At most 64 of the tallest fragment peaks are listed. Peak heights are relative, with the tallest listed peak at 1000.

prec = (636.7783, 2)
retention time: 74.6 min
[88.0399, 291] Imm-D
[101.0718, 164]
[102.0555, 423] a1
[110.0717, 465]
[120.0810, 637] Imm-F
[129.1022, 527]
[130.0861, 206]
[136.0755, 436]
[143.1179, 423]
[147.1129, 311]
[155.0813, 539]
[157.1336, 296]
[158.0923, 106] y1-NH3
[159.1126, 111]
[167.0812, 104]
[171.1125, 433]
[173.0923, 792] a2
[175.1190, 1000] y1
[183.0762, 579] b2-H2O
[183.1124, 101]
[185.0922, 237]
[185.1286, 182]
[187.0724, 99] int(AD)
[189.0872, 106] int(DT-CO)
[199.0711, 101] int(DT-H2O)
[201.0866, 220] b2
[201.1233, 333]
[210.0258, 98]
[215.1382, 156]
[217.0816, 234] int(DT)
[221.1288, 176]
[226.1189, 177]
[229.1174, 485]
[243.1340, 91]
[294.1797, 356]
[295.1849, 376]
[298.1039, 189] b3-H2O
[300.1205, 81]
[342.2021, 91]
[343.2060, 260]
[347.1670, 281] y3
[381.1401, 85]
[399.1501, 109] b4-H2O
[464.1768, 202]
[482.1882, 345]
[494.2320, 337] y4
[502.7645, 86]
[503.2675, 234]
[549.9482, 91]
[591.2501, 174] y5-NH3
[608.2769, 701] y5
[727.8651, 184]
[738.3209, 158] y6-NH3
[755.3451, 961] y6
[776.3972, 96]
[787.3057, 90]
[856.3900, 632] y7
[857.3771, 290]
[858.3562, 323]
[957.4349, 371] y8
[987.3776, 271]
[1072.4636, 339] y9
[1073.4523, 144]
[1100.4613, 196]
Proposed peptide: EADTTFNFGDR, probability 0.99
Mods: none
Monoisotopic mass: 1271.5418 Da
Share of listed intensity explained: 47%
Measured neutral mass: 1271.542 Da
Residues whose order the peaks leave open: E1-A2, G9-D10

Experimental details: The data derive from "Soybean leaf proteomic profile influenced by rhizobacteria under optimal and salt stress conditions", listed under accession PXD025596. The specimen is from Glycine max. Soybean seeds were inoculated with the rhizobacteria Rhizobium sp. SL42, Hydrogenophaga sp. SL48, or both, with or without Bradyrhizobium japonicum, and grown under optimal or 150 mM NaCl conditions. Leaf proteomes were compared between inoculated and control plants to study growth promotion and salt stress responses. Conditions of this sample: material: leaf; setting: growth chamber, vermiculite; time: 28 days after planting. Digested with trypsin. The instrument in this experiment was Q Exactive HF.